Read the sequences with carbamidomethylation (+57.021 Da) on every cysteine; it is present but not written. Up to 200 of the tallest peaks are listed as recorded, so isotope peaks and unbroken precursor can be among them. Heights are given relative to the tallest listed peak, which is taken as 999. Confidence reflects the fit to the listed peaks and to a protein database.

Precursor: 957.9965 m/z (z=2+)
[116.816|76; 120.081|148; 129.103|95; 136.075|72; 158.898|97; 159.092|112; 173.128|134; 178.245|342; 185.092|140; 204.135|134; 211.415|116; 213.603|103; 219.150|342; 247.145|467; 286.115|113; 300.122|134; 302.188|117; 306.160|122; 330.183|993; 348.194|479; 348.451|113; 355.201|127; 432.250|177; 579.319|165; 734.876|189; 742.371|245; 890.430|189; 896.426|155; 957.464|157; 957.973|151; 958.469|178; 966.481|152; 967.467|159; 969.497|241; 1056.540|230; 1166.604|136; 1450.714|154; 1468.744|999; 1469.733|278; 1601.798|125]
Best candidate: VFTVPSDLSGGLYFLN[Deamidated]GK, probability 98%
Chemical formula: C90H135N19O27; Theoretical neutral mass: 1913.9775 Da; Mass error: +0.5 ppm; Matched intensity: 62%; Backbone bonds with an ion: 9 of 17; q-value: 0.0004; From protein: Aldehyde dehydrogenase domain-containing protein (alh-12, Q7Z1Q3); Position in protein: 2-19; Taxon: Caenorhabditis elegans
Interpreted peaks:
ion	m/z
y14	1468.744
b3-H2O	330.183
b3	348.194
b2	247.145
a2	219.150
y6	742.371
y9	969.497
y10	1056.540
y14²⁺	734.876
y4	432.250
y5	579.319
y14-H2O	1450.714
F immonium	120.081
int. PS	185.092
y2	204.135
int. PSD	300.122
y1-H2O	129.103
Y immonium	136.075

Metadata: The sample was prepared from Caenorhabditis elegans. The sample: material: whole body; genotype: wild type; treatment: Pseudomonas lurida MYb11; time: 12 h post L4 (young adult); medium: peptone-free medium plates. Digestion enzyme: trypsin. Data were collected with HCD fragmentation on Orbitrap Fusion Lumos.